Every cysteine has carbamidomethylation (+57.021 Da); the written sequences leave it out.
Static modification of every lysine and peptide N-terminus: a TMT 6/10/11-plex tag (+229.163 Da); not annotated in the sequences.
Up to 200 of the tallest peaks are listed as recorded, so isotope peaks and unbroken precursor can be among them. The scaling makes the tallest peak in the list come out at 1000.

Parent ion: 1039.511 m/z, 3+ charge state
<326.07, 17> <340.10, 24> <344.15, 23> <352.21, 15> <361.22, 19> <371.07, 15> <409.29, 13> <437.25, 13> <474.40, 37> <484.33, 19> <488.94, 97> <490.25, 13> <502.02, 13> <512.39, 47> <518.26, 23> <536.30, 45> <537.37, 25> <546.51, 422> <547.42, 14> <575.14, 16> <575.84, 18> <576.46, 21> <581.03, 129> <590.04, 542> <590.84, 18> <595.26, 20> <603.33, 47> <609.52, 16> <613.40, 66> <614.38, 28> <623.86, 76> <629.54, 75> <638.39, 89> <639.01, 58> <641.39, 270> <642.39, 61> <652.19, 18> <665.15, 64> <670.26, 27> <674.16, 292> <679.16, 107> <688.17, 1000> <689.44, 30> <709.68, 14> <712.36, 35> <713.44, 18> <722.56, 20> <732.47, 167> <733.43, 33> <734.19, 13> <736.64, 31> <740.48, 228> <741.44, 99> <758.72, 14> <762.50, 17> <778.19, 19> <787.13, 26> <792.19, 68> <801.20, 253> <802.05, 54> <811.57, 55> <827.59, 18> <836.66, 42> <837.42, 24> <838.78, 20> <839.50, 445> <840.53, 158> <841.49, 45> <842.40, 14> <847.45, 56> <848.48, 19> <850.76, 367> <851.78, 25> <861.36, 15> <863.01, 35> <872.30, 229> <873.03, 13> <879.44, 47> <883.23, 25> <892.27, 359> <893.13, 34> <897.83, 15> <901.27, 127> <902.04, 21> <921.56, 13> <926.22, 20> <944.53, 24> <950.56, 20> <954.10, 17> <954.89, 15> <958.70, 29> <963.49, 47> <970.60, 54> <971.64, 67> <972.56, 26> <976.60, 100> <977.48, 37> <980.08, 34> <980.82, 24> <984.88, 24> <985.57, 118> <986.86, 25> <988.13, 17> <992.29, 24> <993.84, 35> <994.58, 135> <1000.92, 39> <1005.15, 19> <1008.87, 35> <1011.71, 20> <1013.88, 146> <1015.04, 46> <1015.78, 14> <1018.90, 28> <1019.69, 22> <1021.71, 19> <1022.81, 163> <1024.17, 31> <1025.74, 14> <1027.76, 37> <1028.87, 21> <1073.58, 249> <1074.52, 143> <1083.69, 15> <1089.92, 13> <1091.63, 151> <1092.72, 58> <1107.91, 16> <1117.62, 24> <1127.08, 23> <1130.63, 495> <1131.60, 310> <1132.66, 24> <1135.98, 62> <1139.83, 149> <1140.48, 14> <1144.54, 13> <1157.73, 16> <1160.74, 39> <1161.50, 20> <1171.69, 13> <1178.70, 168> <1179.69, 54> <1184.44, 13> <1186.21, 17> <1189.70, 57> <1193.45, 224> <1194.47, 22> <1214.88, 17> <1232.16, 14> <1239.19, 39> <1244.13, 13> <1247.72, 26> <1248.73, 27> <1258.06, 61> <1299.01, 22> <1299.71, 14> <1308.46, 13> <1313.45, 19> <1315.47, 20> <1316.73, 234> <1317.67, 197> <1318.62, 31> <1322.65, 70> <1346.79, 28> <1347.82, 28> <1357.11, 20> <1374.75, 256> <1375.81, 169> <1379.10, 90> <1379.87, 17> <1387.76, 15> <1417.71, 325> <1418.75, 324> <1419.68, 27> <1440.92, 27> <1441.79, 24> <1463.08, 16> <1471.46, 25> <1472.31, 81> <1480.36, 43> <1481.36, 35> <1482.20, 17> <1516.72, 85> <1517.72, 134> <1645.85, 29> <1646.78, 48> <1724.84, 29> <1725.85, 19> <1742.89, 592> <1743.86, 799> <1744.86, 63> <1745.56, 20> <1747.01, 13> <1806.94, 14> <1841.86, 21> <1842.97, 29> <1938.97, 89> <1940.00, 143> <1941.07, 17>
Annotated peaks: 474.40 y3, 603.33 y4, 732.47 y5, 847.45 y6, 1073.58 y8, 1130.63 y9, 1316.73 y10, 1417.71 y11, 1516.72 y12, 1645.85 y13, 1742.89 y14, 872.30 y14++, 1841.86 y15, 1938.97 y16, 1139.83 y19++, 512.39 b4, 641.39 b5, 740.48 b6, 839.50 b7, 1091.63 b9, 546.51 b9++, 1178.70 b10, 590.04 b10++, 638.39 b11++, 1374.75 b12, 688.17 b12++, 736.64 b13++, 801.20 b14++, 850.76 b15++, 901.27 b16++, 1022.81 b18++, 1193.45 b21++, 581.03 b10-H2O++, 892.27 b16-H2O++, 488.94 b8++ or y7++, 976.60 b8 or y7, 1013.88 y17++ or b18-H2O++, 642.39 b5 isotope, 733.43 y5 isotope, 741.44 b6 isotope, 840.53 b7 isotope, 848.48 y6 isotope, 1074.52 y8 isotope, 1092.72 b9 isotope, 1131.60 y9 isotope, 1179.69 b10 isotope, 1317.67 y10 isotope, 1375.81 b12 isotope, 1418.75 y11 isotope, 1842.97 y15 isotope
Rank 1: GGPAEVVHDSPVPEVTWGPEDEELWR
Confidence: near certain, 99%
Mods: only the fixed ones; Chemical formula: C137[13C]4H207N34[15N]O45; Intensity explained: 64%; Neutral mass: 3115.511 Da; Order not shown by the fragments: G1-A4, H8-D9, P19-E20, L24-R26

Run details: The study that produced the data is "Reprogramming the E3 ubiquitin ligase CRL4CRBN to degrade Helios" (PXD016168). Sampled organism(s): Homo sapiens. Experimental condition: run type: fraction series; strain: Jurkat; material: cells; health: T-cell acute lymphoblastic leukemia cell line; time: 4 hours; tmt channels: vehicle (DMSO) x3, ALV1 1 µM, ALV2 1 µM; fraction: 12. Protease for the digest: trypsin. Note that the data were acquired on Orbitrap Fusion Lumos with CID fragmentation. Fragment m/z values are accurate only to about 0.5.